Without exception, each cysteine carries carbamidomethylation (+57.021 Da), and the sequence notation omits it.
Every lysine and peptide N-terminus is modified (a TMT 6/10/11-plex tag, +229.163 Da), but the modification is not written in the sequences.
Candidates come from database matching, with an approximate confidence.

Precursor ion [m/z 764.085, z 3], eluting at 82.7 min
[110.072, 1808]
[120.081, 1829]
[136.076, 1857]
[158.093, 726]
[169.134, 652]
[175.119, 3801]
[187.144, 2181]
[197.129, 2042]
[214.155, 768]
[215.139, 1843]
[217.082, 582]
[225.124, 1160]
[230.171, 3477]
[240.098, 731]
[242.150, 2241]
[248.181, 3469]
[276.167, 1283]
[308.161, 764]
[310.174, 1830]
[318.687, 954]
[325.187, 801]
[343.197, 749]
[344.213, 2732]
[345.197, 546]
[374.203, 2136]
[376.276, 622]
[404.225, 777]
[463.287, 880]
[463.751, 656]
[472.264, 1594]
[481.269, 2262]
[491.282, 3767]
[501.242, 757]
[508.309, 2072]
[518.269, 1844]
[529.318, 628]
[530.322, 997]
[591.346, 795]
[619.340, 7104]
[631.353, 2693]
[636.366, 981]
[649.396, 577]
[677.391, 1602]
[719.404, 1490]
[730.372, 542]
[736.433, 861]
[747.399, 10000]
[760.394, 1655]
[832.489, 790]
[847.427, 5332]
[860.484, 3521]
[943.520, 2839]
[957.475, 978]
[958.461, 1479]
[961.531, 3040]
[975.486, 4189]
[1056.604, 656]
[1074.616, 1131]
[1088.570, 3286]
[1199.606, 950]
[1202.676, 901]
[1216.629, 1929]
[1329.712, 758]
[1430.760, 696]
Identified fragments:
* 175.119 = y1+ +R
* 276.167 = y2+ +T
* 404.225 = y3+ +Q
* 518.269 = y4+ +N
* 631.353 = y5+ +L
* 760.394 = y6+ +E
* 847.427 = y7+ +S
* 975.486 = y8+ +Q
* 1088.570 = y9+ +L
* 1216.629 = y10+ +Q
* 1329.712 = y11+ +L
* 1430.760 = y12+ +T
* 344.213 = b1+ +N
* 491.282 = b2+ +F
* 619.340 = b3+ +Q
* 747.399 = b4+ +Q
* 860.484 = b5+ +I
* 961.531 = b6+ +T
* 1074.616 = b7+ +L
* 1202.676 = b8+ +Q
* 158.093 = y1-NH3+
* 501.242 = y4-NH3+
* 957.475 = y8-H2O+
* 958.461 = y8-NH3+
* 1199.606 = y10-NH3+
* 730.372 = b4-NH3+
* 943.520 = b6-H2O+
* 1056.604 = b7-H2O+
* 463.287 = a2+
* 591.346 = a3+
* 719.404 = a4+
* 832.489 = a5+
* 187.144 = int. IT-CO
* 197.129 = int. IT-H2O
* 214.155 = int. QI-CO
* 215.139 = int. IT
* 217.082 = int. SE
* 242.150 = int. QI
* 325.187 = int. QIT-H2O
* 343.197 = int. QIT
* 120.081 = Imm-F
* 230.171 = intact tag
Rank 1: NFQQITLQLQSELNQTR, probability 99%
Calculated monoisotopic mass: 2289.2280 Da
Explained intensity: 76%
Precursor neutral mass: 2289.233 Da
Order not shown by the fragments: none

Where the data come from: Taxonomy: Synechococcus elongatus PCC 7942 = FACHB-805. The sample: strain: PCC 7942; method: TMT labelling, nanoLC-MS/MS Q Exactive HF-X, HCD DDA; mixed conditions: uninduced, 2 h induced, 4 h induced degron system (3 replicates each). The proteins were cleaved with trypsin.